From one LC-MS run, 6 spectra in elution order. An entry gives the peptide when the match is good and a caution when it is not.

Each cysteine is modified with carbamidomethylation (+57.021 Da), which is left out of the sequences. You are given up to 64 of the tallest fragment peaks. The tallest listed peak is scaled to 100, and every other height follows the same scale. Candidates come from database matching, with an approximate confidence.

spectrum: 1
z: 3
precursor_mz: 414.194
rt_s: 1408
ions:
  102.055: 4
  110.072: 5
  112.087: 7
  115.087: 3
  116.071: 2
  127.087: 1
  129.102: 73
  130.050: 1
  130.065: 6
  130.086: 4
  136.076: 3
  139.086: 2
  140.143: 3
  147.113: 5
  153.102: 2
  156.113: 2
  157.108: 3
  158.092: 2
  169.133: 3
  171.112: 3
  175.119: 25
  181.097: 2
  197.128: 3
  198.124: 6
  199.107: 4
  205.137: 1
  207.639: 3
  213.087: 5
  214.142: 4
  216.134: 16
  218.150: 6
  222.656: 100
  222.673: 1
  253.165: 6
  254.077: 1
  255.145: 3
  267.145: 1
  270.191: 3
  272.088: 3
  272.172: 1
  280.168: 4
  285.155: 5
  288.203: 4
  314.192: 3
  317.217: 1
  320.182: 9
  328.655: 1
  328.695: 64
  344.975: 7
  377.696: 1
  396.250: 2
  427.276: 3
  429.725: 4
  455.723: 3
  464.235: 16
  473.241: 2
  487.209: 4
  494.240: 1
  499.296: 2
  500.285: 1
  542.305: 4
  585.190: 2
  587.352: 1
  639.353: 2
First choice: SKS(+79.97)SDPDLRR, probability 95%
Explained intensity: 62%; Cleavages seen: 6 of 9; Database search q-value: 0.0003; Organism: Homo sapiens; Measured neutral mass: 1239.560 Da
Fragment assignments: 112.087 is Imm-R-NH3; 157.108 is y1-H2O; 158.092 is y1-NH3; 175.119 is y1; 198.124 is b2-H2O; 199.107 is b2-NH3; 213.087 is internal DP; 214.142 is y3-NH3++; 216.134 is b2; 222.656 is y3++; 270.191 is internal LR; 280.168 is y4++; 285.155 is b3-H3PO4; 314.192 is y2-NH3; 320.182 is y5-NH3++; 328.695 is y5++; 377.696 is y6-NH3++; 427.276 is y3-NH3; 429.725 is y7++; 464.235 is y8-H3PO4++; 487.209 is b5-H3PO4; 542.305 is y4-NH3; 585.190 is b5; 639.353 is y5-NH3

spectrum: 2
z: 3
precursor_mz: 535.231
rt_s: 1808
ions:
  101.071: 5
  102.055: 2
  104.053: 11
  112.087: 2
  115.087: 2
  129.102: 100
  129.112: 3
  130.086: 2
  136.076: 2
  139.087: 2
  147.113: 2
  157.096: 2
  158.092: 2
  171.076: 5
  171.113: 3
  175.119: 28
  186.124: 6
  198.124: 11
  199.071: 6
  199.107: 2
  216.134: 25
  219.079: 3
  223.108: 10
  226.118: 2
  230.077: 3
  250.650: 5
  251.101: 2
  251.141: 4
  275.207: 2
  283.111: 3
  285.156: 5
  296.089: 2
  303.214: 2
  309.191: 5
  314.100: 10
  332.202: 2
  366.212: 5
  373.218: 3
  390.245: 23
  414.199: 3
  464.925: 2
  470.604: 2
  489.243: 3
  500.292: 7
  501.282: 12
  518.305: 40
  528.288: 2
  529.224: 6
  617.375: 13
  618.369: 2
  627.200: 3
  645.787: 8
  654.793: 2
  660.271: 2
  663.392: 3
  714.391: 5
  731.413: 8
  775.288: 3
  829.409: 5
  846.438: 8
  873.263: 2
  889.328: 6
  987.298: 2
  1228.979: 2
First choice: SKS(+79.97)EDMDNVQSKR, probability 95%
Explained intensity: 63%; Cleavages seen: 9 of 12; Organism: Homo sapiens; Measured neutral mass: 1602.671 Da
Fragment assignments: 101.071 is Imm-Q; 102.055 is Imm-E; 104.053 is Imm-M; 112.087 is Imm-R-NH3; 129.112 is Imm-R; 158.092 is y1-NH3; 175.119 is y1; 198.124 is b2-H2O; 199.107 is b2-NH3; 216.134 is b2; 230.077 is internal DN; 250.650 is y4-H2O++; 251.141 is y4-NH3++; 285.156 is b3-H3PO4; 303.214 is y2; 309.191 is y5++; 314.100 is b5++; 366.212 is y6++; 373.218 is y3-NH3; 390.245 is y3; 414.199 is b4-H3PO4; 489.243 is y8++; 500.292 is y4-H2O; 501.282 is y4-NH3; 518.305 is y4; 529.224 is precursor-H2O+++; 617.375 is y5; 627.200 is b5; 645.787 is y11-H3PO4++; 660.271 is b6-H3PO4; 714.391 is y6-NH3; 731.413 is y6; 775.288 is b7-H3PO4; 829.409 is y7-NH3; 846.438 is y7; 873.263 is b7; 889.328 is b8-H3PO4; 987.298 is b8

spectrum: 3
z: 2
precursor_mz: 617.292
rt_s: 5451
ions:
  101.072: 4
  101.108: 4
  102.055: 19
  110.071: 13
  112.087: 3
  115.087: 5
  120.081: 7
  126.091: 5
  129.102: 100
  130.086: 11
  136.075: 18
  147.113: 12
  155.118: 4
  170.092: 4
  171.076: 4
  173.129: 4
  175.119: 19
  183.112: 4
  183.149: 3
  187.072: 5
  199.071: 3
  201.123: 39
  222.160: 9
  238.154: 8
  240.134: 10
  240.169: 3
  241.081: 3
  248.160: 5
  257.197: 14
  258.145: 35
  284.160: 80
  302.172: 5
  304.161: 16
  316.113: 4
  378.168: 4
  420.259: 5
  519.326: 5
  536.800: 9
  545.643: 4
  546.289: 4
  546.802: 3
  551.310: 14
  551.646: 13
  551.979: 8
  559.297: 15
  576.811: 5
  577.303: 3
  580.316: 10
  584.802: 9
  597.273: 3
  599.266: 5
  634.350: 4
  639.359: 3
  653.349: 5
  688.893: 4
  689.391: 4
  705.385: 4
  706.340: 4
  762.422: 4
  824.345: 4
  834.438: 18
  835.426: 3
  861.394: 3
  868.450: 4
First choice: KKYVDAETS(+79.97)L, probability 80%; alternatively KKYVDAET(+79.97)SL, probability 20%
Localization is not certain.
Organism: Homo sapiens; Measured neutral mass: 1232.569 Da
Fragment assignments (top candidate): 101.108 is a1; 102.055 is Imm-E; 136.075 is Imm-Y; 201.123 is y2-H3PO4; 240.169 is b2-NH3; 257.197 is b2; 302.172 is y3-H3PO4; 420.259 is b3; 519.326 is b4; 634.350 is b5; 705.385 is b6; 834.438 is b7

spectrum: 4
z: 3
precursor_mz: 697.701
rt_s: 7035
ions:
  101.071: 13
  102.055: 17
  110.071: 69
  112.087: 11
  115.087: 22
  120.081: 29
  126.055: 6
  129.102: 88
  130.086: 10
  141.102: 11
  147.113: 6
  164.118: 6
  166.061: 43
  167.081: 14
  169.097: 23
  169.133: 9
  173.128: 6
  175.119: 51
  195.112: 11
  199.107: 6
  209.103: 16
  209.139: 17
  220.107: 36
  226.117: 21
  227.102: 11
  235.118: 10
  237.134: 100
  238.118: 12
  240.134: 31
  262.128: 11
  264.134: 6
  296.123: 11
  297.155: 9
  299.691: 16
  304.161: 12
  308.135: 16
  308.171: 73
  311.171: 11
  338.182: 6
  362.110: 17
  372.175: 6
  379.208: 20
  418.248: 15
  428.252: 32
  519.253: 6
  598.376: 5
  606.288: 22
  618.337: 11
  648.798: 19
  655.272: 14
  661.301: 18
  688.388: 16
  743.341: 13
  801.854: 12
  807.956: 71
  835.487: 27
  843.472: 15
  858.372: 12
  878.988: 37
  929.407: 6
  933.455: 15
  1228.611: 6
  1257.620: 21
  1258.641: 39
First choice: VHAAPAAPSATALPAS(+79.97)PVARR, probability 90%
Explained intensity: 49%; Cleavages seen: 7 of 20; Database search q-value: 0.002; Organism: Homo sapiens; Measured neutral mass: 2090.081 Da
Fragment assignments: 110.071 is Imm-H; 112.087 is Imm-R-NH3; 141.102 is internal AP-CO; 169.097 is internal AP; 175.119 is y1; 209.103 is internal HA; 209.139 is a2; 237.134 is b2; 240.134 is internal AAP; 299.691 is y5++; 308.171 is b3; 311.171 is internal AAPA; 379.208 is b4; 418.248 is y8-H3PO4++; 598.376 is y5; 618.337 is b7; 688.388 is y14-H3PO4++; 807.956 is y17-H3PO4++; 835.487 is y8-H3PO4; 843.472 is y18-H3PO4++; 878.988 is y19-H3PO4++; 933.455 is y8

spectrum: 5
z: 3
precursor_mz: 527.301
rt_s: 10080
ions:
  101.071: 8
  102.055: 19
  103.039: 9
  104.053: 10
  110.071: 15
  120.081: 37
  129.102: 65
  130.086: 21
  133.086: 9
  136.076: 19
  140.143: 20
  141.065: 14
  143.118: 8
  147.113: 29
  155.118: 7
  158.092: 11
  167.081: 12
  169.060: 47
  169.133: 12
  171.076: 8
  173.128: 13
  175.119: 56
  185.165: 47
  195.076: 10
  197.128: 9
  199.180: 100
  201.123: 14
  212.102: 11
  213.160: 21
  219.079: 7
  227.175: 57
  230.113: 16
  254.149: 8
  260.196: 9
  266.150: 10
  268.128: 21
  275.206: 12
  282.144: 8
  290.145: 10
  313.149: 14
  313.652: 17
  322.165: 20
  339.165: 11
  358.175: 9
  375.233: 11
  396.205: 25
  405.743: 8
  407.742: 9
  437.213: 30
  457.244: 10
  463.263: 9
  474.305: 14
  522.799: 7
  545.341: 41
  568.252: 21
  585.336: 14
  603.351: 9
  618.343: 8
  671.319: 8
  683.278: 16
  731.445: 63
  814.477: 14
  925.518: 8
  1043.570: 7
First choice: ILIVTQT(+79.97)PPYVKK, probability 98%
Explained intensity: 35%; Cleavages seen: 4 of 12; Organism: Homo sapiens; Measured neutral mass: 1578.881 Da
Fragment assignments: 101.071 is Imm-Q; 129.102 is y1-H2O; 130.086 is y1-NH3; 136.076 is Imm-Y; 147.113 is y1; 199.180 is a2; 227.175 is b2; 275.206 is y2; 358.175 is internal PPY; 407.742 is y7-H3PO4++; 457.244 is internal PPYV; 585.336 is internal PPYVK; 731.445 is y6; 814.477 is y7-H3PO4

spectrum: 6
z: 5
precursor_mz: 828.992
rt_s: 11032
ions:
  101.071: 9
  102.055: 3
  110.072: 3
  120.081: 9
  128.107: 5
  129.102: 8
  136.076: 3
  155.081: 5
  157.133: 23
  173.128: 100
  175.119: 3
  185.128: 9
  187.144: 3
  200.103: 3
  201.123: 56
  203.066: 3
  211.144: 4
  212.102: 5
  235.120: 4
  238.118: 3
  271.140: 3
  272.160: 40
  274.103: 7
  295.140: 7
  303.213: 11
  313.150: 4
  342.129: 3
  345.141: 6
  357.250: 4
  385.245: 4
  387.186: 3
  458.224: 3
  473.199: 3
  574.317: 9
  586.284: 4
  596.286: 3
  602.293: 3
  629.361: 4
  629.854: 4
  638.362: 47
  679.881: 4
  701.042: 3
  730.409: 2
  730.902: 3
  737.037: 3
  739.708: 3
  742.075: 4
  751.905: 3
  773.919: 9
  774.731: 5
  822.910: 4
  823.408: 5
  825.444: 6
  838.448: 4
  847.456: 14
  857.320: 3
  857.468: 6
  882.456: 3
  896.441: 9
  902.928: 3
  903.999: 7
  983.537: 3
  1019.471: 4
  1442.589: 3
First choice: TVAIS(+79.97)DAAQLPHDYCTTPGGTLFSTT(+79.97)PGGTRIIYDRK, probability 30%; alternatively TVAISDAAQLPHDYCTT(+79.97)PGGTLFSTT(+79.97)PGGTRIIYDRK, probability 30%; alternatively TVAISDAAQLPHDY(+79.97)CTTPGGTLFSTT(+79.97)PGGTRIIYDRK, probability 10%; alternatively TVAISDAAQLPHDYCT(+79.97)TPGGTLFSTT(+79.97)PGGTRIIYDRK, probability 10%
Localization is not certain.
Measured neutral mass: 4139.924 Da
Fragment assignments (top candidate): 101.071 is Imm-Q; 110.072 is Imm-H; 120.081 is Imm-F; 129.102 is y1-H2O; 136.076 is Imm-Y; 155.081 is internal PG; 157.133 is internal AI-CO; 173.128 is a2; 185.128 is internal AI; 200.103 is internal AQ; 201.123 is b2; 211.144 is internal LP; 212.102 is internal PGG; 235.120 is internal PH; 271.140 is internal AAQ; 272.160 is b3; 303.213 is y2; 313.150 is internal TPGG; 357.250 is a4; 385.245 is b4; 629.361 is y11-H2O++; 629.854 is y11-NH3++; 638.362 is y11++; 679.881 is y12-H3PO4++; 730.409 is y13-H3PO4++; 739.708 is y20+++; 773.919 is y14-H3PO4++; 822.910 is y14++; 823.408 is y14++ iso1; 847.456 is y15-H3PO4++; 896.441 is y15++; 903.999 is y16-H3PO4++; 1019.471 is b20-H3PO4++

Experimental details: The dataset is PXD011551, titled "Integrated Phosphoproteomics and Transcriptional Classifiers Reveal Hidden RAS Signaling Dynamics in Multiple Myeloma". Sample species: Homo sapiens. Cells lysed in guanidine HCl, trypsin digested, desalted on C18, phosphopeptides enriched by Fe3+-IMAC; nanoLC 3.5 h gradient on C18, Q Exactive Plus, data-dependent HCD, label-free. Sample details: health: multiple myeloma; strain: AMO-1; extract: phosphopeptide enrichment (Fe3+-IMAC). Digested with trypsin. Data were collected with HCD fragmentation on Q Exactive Plus.